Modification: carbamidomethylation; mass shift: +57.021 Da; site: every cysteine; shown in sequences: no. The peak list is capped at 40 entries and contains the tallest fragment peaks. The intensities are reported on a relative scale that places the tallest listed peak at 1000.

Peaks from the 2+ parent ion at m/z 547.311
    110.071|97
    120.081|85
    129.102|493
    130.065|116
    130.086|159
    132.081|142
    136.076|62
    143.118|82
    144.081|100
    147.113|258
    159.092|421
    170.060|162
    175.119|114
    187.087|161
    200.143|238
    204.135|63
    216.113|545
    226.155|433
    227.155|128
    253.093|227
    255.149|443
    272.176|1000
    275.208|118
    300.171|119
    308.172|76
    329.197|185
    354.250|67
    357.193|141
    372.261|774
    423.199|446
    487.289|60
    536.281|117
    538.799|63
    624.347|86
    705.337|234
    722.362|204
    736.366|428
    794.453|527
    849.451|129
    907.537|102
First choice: WIGLHDPKK (prob. 99%)
PTMs: none | Molecular formula: C52H80N14O12 | Calculated monoisotopic mass: 1092.6080 Da | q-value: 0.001 | Measured neutral mass: 1092.607 Da | Cleavage: one end was not made by the enzyme | Order not shown by the fragments: none
What each peak is:
    110.071|97 "Imm-H"
    120.081|85 "unknown"
    129.102|493 "y1-H2O"
    130.065|116 "unknown"
    130.086|159 "y1-NH3"
    132.081|142 "unknown"
    136.076|62 "unknown"
    143.118|82 "unknown"
    144.081|100 "unknown"
    147.113|258 "y1"
    159.092|421 "Imm-W"
    170.060|162 "unknown"
    175.119|114 "unknown"
    187.087|161 "unknown"
    200.143|238 "unknown"
    204.135|63 "unknown"
    216.113|545 "unknown"
    226.155|433 "internal-PK"
    227.155|128 "unknown"
    253.093|227 "internal-HD"
    255.149|443 "unknown"
    272.176|1000 "a2"
    275.208|118 "y2"
    300.171|119 "b2"
    308.172|76 "internal-GLH"
    329.197|185 "a3"
    354.250|67 "y3-H2O"
    357.193|141 "b3"
    372.261|774 "y3"
    423.199|446 "internal-GLHD"
    487.289|60 "y4"
    536.281|117 "unknown"
    538.799|63 "p-NH3++"
    624.347|86 "y5"
    705.337|234 "unknown"
    722.362|204 "b6"
    736.366|428 "unknown"
    794.453|527 "y7"
    849.451|129 "unknown"
    907.537|102 "y8"

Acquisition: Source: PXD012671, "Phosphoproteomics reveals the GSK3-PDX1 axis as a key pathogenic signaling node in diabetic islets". Species listed for the study: Homo sapiens and Mus musculus. Sample details: material: pancreatic islets. Protease: trypsin. Fragmentation by HCD; spectra measured on Q Exactive.